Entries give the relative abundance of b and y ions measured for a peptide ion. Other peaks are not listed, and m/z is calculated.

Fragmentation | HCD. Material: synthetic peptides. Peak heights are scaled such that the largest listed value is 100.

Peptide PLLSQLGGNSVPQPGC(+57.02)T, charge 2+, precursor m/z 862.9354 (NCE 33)
211.144; 5 [b2+] / 280.096; 18 [y2+] / 324.228; 4 [b3+] / 337.118; 5 [y3+] / 411.260; 3 [b4+]
434.170; 100 [y4+] / 539.319; 8 [b5+] / 652.403; 8 [b6+] / 659.282; 19 [y6+] / 709.424; 2 [b7+]
766.446; 3 [b8+] / 880.489; 5 [b9+] / 967.521; 6 [b10+] / 1066.589; 4 [b11+] / 1291.700; 1 [b13+]

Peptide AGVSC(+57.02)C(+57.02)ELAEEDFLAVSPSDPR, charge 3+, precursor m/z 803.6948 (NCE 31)
129.066; 9 [b2+] / 175.119; 37 [y1+] / 228.134; 6 [b3+] / 272.172; 100 [y2+] / 315.166; 10 [b4+]
379.196; 2 [y7++] / 387.199; 4 [y3+] / 475.197; 14 [b5+] / 571.283; 25 [y5+] / 658.315; 27 [y6+]
757.384; 18 [y7+] / 823.407; 3 [y15++] / 828.421; 17 [y8+] / 877.354; 5 [b8+] / 941.505; 7 [y9+]
948.391; 7 [b9+] / 967.944; 1 [y17++] / 1077.434; 3 [b10+] / 1088.573; 8 [y10+] / 1206.477; 1 [b11+]
1321.504; 13 [b12+] / 1332.643; 1 [y12+]

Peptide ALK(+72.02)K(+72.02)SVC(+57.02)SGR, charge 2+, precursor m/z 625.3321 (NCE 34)
175.119; 26 [y1+] / 185.128; 28 [b2+] / 232.140; 16 [y2+] / 319.172; 32 [y3+] / 385.245; 100 [b3+]
585.361; 9 [b4+] / 672.393; 3 [b5+] / 1065.536; 4 [y8+]

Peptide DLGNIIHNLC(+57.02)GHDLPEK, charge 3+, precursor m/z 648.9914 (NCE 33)
147.113; 73 [y1+] / 229.118; 64 [b2+] / 276.155; 22 [y2+] / 286.140; 17 [b3+] / 369.693; 5 [y6++]
373.208; 100 [y3+] / 398.203; 5 [y7++] / 400.183; 19 [b4+] / 439.230; 9 [b8++] / 478.219; 4 [y8++]
486.292; 27 [y4+] / 513.267; 17 [b5+] / 534.761; 3 [y9++] / 591.782; 8 [y10++] / 601.319; 14 [y5+]
660.312; 57 [y11++] / 672.828; 15 [b12++] / 716.854; 37 [y12++] / 730.341; 15 [b13++] / 738.378; 8 [y6+]
763.410; 3 [b7+] / 773.396; 14 [y13++] / 795.400; 24 [y7+] / 830.417; 9 [y14++] / 858.928; 76 [y15++]
877.453; 8 [b8+] / 955.430; 26 [y8+] / 1068.514; 25 [y9+] / 1182.557; 42 [y10+] / 1319.616; 35 [y11+]
1344.648; 23 [b12+] / 1432.700; 8 [y12+]

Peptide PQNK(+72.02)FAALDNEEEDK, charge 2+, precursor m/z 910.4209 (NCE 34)
147.113; 34 [y1+] / 226.119; 100 [b2+] / 262.140; 42 [y2+] / 340.162; 74 [b3+] / 391.182; 16 [y3+]
520.225; 43 [y4+] / 540.278; 54 [b4+] / 649.268; 20 [y5+] / 687.346; 28 [b5+] / 758.383; 19 [b6+]
763.310; 59 [y6+] / 878.337; 50 [y7+] / 991.421; 50 [y8+] / 1062.459; 87 [y9+] / 1133.496; 95 [y10+]
1280.564; 76 [y11+] / 1480.680; 12 [y12+] / 1594.723; 34 [y13+]

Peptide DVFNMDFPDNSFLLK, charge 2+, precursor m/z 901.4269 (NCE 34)
147.113; 31 [y1+] / 215.103; 51 [b2+] / 260.197; 16 [y2+] / 362.171; 22 [b3+] / 373.281; 18 [y3+]
476.214; 18 [b4+] / 520.349; 16 [y4+] / 607.254; 10 [b5+] / 607.381; 16 [y5+] / 721.424; 20 [y6+]
794.379; 9 [y13++] / 836.451; 12 [y7+] / 933.504; 100 [y8+] / 1080.572; 37 [y9+] / 1195.599; 30 [y10+]
1326.640; 16 [y11+] / 1440.683; 7 [y12+]

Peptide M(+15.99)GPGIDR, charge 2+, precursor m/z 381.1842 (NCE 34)
175.119; 80 [y1+] / 205.064; 17 [b2+] / 279.156; 45 [y5++] / 290.146; 22 [y2+] / 302.117; 2 [b3+]
307.666; 3 [y6++] / 359.138; 1 [b4+] / 403.230; 21 [y3+] / 460.251; 100 [y4+] / 557.304; 78 [y5+]
614.326; 55 [y6+]

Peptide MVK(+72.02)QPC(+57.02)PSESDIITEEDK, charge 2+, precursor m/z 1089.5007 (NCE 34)
147.113; 13 [y1+] / 231.116; 21 [b2+] / 262.140; 24 [y2+] / 391.182; 13 [y3+] / 431.232; 100 [b3+]
520.225; 15 [y4+] / 559.291; 13 [b4+] / 621.273; 70 [y5+] / 734.357; 31 [y6+] / 847.441; 12 [y7+]
1049.500; 12 [y9+] / 1362.627; 42 [y12+]

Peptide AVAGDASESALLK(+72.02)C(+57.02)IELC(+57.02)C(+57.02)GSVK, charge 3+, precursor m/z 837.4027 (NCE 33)
147.113; 78 [y1+] / 171.113; 100 [b2+] / 242.150; 48 [b3+] / 246.181; 30 [y2+] / 299.171; 13 [b4+]
333.213; 26 [y3+] / 390.235; 50 [y4+] / 414.198; 22 [b5+] / 485.235; 18 [b6+] / 572.267; 14 [b7+]
701.310; 19 [b8+] / 788.342; 17 [b9+] / 859.379; 56 [b10+] / 972.463; 61 [b11+] / 1085.547; 48 [b12+]

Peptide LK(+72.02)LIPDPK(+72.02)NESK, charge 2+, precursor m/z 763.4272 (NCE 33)
147.113; 5 [y1+] / 234.145; 3 [y2+] / 314.207; 100 [b2+] / 427.292; 77 [b3+] / 477.230; 8 [y4+]
493.743; 3 [y8++] / 540.376; 4 [b4+] / 677.346; 2 [y5+] / 774.399; 99 [y6+] / 889.426; 3 [y7+]
986.479; 96 [y8+] / 1099.563; 17 [y9+] / 1212.647; 17 [y10+]

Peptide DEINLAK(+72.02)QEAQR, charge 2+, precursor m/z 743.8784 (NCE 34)
175.119; 100 [y1+] / 245.077; 66 [b2+] / 303.178; 7 [y2+] / 358.161; 7 [b3+] / 374.215; 10 [y3+]
472.204; 9 [b4+] / 492.753; 30 [b8++] / 503.257; 9 [y4+] / 631.316; 34 [y5+] / 831.432; 45 [y6+]
902.469; 72 [y7+] / 984.500; 43 [b8+] / 1015.553; 25 [y8+] / 1113.542; 12 [b9+] / 1129.596; 40 [y9+]